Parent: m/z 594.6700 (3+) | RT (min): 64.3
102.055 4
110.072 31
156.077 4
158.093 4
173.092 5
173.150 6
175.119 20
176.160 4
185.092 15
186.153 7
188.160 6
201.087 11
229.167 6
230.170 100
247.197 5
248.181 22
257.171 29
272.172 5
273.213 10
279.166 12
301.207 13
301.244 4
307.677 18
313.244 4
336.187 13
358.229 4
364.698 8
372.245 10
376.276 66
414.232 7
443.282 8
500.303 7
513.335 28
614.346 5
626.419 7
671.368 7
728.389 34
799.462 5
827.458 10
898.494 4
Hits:
- [TMT6plex]-AAAGGGGGVAEELHK[TMT6plex]: 99%
Modified residues: a TMT 6/10/11-plex tag on the N-terminus and a TMT 6/10/11-plex tag on K15; Elemental formula: C71[13C]8H130N20[15N]2O24; Monoisotopic mass: 1780.9837 Da; Precursor error: +2.5 ppm; Explained intensity: 69%; Bond coverage: 12 of 14; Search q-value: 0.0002; Measured neutral mass: 1780.988 Da; Order not shown by the fragments: none
Peaks accounted for: 102.055 = imm. E, 110.072 = imm. H, 173.092 = int AE-CO, 201.087 = int AE, 230.170 = whole tag, 257.171 = y2++, 273.213 = a1, 301.207 = b1, 372.245 = b2, 376.276 = y1, 443.282 = b3, 500.303 = b4, 513.335 = y2, 614.346 = b6, 626.419 = y3, 671.368 = b7, 728.389 = b8, 799.462 = a9, 827.458 = b9, 898.494 = b10

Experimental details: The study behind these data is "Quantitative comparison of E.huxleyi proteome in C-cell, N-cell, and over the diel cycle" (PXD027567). The sample was prepared from Emiliania huxleyi. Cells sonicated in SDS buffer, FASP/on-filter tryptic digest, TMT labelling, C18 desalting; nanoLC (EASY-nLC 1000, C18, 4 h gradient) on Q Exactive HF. Protease for the digest: trypsin. These are HCD spectra acquired on Q Exactive HF.